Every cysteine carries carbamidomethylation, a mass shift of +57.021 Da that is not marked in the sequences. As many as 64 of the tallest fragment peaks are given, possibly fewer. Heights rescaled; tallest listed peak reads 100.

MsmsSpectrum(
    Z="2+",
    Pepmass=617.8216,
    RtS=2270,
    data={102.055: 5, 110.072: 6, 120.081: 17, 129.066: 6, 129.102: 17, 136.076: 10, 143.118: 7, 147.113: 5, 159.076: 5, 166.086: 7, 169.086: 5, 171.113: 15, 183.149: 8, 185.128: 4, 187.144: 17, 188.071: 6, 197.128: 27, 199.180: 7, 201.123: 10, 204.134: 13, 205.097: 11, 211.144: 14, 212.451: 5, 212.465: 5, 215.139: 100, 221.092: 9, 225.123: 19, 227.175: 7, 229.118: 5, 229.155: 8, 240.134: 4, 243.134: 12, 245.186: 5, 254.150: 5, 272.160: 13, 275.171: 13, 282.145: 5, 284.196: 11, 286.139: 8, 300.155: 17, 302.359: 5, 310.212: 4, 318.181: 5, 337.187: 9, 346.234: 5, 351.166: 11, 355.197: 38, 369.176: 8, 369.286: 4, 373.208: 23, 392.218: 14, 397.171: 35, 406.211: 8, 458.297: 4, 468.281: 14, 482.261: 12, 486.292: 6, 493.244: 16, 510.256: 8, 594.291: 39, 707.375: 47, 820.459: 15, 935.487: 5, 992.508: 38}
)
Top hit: EIGDILTSMAGK - possible, 50%; or ELGDILTSMAGK - possible, 50%
These differ only by I and L, which have the same mass.
Neutral mass: 1233.629 Da
Peak identities for the first candidate: a1 102.055; int AG 129.066; y1-H2O 129.102; int IG-CO 143.118; y1 147.113; int IG 171.113; int IL-CO 199.180; int DI-CO 201.123; y2 204.134; a2 215.139; b2-H2O 225.123; int IL 227.175; int DI 229.118; b2 243.134; a3 272.160; y3 275.171; b3-H2O 282.145; int IGD 286.139; b3 300.155; b4-H2O 397.171; y4 406.211; y5 493.244; b5-H2O 510.256; y6 594.291; y7 707.375; y8 820.459; y9 935.487; y10 992.508

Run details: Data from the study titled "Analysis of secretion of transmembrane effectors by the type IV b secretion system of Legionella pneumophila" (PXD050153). Sample from Legionella pneumophila. Digested with trypsin. The fragmentation method was HCD, and the measurements were made on Q Exactive.